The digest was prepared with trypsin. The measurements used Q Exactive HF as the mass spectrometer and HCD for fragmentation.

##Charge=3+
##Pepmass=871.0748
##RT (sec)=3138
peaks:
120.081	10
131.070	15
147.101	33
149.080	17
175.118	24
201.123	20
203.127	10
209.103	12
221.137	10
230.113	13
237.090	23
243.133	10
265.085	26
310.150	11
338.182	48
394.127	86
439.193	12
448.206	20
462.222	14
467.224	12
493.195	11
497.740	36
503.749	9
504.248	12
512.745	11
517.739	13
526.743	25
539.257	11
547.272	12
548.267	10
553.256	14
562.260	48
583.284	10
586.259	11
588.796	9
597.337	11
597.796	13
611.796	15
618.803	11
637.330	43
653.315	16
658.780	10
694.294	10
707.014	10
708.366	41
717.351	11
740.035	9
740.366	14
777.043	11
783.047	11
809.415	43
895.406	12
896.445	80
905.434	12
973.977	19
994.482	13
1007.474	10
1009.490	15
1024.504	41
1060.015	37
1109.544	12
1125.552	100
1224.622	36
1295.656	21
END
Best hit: C[Trioxidation]LEVTAHEFTHAVTQSTAGLEYR
Assignment confidence: 85%
Could also be: another sequence or form [15%]
Mods: trioxidation on C1 | Elemental formula: C111H171N31O40S | Calculated monoisotopic mass: 2610.2020 Da | Mass error: +0.2 ppm | Bond coverage: 17 of 22 | Observed mass: 2610.203 Da
Fragment ions: imm(F) 120.081 | y(1) 175.118 | int. VT 201.123 | int. AH 209.103 | int. TQ 230.113 | a(2) 237.090 | int. LE 243.133 | b(2) 265.085 | int. TAH 310.150 | y(2) 338.182 | b(3) 394.127 | int. TAHE 439.193 | y(3) 467.224 | b(4) 493.195 | y(9)-H2O²⁺ 503.749 | y(5) 637.330 | b(11)²⁺ 658.780 | b(12)²⁺ 694.294 | y(6) 708.366 | y(20)³⁺ 740.035 | y(20)³⁺+i 740.366 | y(21)³⁺ 783.047 | y(7) 809.415 | y(8) 896.445 | y(16)²⁺ 905.434 | y(17)²⁺ 973.977 | y(9)-NH3 1007.474 | y(18)²⁺ 1009.490 | y(9) 1024.504 | y(19)²⁺ 1060.015 | y(20)²⁺ 1109.544 | y(10) 1125.552 | y(11) 1224.622 | y(12) 1295.656